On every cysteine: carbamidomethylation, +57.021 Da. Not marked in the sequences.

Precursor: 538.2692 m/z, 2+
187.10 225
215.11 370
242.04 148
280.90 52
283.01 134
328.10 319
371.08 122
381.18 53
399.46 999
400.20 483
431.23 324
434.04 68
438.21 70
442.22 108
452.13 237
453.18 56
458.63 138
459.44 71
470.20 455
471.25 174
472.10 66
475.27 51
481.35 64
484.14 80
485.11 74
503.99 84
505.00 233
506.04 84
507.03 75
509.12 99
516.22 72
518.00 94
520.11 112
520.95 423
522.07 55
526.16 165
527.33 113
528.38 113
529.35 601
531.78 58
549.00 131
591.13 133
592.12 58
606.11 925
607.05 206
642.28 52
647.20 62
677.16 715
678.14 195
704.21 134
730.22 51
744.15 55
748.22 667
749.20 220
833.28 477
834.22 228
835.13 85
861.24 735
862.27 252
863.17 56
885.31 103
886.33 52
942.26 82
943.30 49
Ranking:
1. TLLAAGDKDGD - 99%
Formula: C44H74N12O19
Theoretical neutral mass: 1074.5193 Da
Explained intensity: 59%
Cleavages seen: 8 of 10
Order not fixed by the main ion series: T1-L2, K8-D9
Fragment matches: {"606.11": "y6", "861.24": "y9", "677.16": "y7", "748.22": "y8", "529.35": "p-H2O^2+", "470.20": "b5", "215.11": "b2", "431.23": "y9^2+", "328.10": "b3", "862.27": "y9 isotope", "452.13": "b5-H2O", "187.10": "a2", "749.20": "y8 isotope", "607.05": "y6 isotope", "678.14": "y7 isotope", "471.25": "b5 isotope", "549.00": "y5", "371.08": "a4", "442.22": "a5", "885.31": "b9", "509.12": "b6-H2O", "942.26": "b10", "434.04": "y4", "453.18": "b5-H2O isotope", "381.18": "b4-H2O", "886.33": "b9 isotope", "642.28": "b7", "730.22": "y8-H2O", "943.30": "b10 isotope"}

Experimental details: Digestion: trypsin. Tandem mass spectra were obtained by CID. Fragments were measured at unit resolution, so match them within 0.5 m/z.